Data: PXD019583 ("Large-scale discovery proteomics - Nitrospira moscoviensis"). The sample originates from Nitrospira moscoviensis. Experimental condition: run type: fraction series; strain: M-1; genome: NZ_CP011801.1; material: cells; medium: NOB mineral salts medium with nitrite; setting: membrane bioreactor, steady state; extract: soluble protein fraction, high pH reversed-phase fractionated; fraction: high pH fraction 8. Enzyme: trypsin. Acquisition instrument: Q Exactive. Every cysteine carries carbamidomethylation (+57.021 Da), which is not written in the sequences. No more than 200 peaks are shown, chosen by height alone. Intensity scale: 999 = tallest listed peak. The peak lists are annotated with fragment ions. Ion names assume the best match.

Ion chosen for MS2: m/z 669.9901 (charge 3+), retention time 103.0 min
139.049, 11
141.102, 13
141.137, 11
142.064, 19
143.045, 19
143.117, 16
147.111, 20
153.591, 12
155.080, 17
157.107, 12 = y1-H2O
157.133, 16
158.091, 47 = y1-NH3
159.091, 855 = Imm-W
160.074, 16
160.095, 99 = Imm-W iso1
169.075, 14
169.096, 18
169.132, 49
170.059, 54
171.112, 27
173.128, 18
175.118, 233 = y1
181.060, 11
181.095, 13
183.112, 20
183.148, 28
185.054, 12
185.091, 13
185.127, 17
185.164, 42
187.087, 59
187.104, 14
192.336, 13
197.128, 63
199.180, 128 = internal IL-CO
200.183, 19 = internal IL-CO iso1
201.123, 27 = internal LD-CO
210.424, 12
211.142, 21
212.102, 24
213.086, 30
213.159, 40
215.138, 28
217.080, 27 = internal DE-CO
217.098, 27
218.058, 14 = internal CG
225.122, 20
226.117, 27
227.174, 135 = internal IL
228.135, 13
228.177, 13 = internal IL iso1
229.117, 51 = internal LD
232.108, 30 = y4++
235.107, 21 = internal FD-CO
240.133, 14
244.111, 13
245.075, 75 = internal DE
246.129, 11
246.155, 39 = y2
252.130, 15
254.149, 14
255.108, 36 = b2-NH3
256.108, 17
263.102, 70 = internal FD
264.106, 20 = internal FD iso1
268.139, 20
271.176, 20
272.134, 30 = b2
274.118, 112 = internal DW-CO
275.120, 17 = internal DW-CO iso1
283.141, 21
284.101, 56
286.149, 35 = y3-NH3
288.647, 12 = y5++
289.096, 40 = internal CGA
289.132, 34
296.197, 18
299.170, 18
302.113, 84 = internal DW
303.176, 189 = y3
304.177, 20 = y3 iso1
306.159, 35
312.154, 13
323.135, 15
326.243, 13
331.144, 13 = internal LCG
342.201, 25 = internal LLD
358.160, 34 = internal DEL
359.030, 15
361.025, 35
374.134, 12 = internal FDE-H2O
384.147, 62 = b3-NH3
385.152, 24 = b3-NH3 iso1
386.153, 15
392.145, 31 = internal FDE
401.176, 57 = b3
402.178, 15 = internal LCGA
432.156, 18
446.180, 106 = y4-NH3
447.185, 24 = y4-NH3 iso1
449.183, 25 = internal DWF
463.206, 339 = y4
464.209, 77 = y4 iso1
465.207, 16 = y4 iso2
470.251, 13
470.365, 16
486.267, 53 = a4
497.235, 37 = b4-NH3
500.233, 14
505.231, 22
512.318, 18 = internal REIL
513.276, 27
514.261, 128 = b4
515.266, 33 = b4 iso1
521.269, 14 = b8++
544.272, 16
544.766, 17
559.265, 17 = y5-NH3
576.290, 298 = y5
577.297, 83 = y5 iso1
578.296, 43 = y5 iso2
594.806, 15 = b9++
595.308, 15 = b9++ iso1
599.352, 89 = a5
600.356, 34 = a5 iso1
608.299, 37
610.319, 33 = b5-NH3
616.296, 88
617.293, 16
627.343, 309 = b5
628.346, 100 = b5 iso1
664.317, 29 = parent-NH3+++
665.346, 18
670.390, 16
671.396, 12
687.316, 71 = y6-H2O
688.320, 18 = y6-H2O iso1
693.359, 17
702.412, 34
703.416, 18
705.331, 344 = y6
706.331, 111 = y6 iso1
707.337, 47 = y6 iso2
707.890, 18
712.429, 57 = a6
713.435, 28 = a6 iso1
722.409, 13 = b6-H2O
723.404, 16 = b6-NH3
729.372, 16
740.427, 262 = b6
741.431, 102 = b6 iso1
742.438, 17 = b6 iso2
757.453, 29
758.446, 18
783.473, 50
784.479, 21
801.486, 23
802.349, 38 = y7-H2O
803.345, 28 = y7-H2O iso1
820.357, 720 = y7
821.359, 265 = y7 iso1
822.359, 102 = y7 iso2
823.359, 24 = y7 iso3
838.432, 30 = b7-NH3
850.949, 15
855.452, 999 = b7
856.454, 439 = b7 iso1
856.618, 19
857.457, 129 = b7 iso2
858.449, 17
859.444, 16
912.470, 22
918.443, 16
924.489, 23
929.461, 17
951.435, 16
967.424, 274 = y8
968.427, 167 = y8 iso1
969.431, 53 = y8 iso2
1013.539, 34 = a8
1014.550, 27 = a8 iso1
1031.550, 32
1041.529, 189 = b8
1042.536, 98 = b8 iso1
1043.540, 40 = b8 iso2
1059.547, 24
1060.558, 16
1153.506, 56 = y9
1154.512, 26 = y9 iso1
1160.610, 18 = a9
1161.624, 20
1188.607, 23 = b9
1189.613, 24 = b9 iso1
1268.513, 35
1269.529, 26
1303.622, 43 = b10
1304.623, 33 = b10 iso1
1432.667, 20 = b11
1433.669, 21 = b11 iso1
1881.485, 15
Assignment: DREILLDWFDELCGAR (prob. 99%)
PTMs: only the fixed ones; Mass error: -1.8 ppm; Intensity explained: 81%; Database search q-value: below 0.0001; Organism: Nitrospira moscoviensis; Order not shown by the fragments: D1-R2